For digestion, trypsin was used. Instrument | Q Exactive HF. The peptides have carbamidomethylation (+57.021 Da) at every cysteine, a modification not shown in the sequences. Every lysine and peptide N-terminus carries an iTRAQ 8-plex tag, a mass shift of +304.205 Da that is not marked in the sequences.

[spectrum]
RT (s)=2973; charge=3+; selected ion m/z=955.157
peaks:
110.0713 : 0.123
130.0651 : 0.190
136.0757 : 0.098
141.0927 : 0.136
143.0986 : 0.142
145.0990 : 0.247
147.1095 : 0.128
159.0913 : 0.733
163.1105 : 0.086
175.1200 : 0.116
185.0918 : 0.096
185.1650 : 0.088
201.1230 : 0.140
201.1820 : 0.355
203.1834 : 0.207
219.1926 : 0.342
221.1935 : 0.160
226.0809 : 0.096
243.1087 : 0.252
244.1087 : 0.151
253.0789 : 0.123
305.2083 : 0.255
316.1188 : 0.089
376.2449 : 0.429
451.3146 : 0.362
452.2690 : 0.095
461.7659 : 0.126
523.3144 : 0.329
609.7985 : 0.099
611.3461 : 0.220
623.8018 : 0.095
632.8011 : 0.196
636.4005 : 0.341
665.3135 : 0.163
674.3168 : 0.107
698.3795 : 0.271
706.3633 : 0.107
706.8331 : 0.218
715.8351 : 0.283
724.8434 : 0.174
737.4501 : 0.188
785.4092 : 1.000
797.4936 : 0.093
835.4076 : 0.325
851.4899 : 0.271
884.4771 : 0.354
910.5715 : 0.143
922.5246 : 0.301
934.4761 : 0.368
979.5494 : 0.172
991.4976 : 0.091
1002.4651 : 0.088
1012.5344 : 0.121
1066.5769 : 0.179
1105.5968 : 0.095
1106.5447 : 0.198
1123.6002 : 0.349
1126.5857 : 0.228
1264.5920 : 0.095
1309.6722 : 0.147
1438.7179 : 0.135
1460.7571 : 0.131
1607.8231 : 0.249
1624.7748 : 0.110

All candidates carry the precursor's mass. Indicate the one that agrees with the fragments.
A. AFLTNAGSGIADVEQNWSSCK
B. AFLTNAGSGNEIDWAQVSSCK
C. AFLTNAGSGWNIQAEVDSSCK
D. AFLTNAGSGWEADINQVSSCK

It's D: AFLTNAGSGWEADINQVSSCK. Matched fragment ions of the b and y series: 13 for A, 15 for B, 14 for C and 19 for D.

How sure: 99%
Annotation: 159.0913: imm(W), 243.1087: int(NQ), 244.1087: int(GW), 376.2449: b1, 451.3146: y1, 523.3144: b2, 611.3461: y2, 636.4005: b3, 698.3795: y3, 737.4501: b4, 785.4092: y4, 851.4899: b5, 884.4771: y5, 922.5246: b6, 979.5494: b7, 1012.5344: y6, 1066.5769: b8, 1105.5968: b9-H2O, 1123.6002: b9, 1126.5857: y7, 1309.6722: b10, 1438.7179: b11, 1624.7748: b13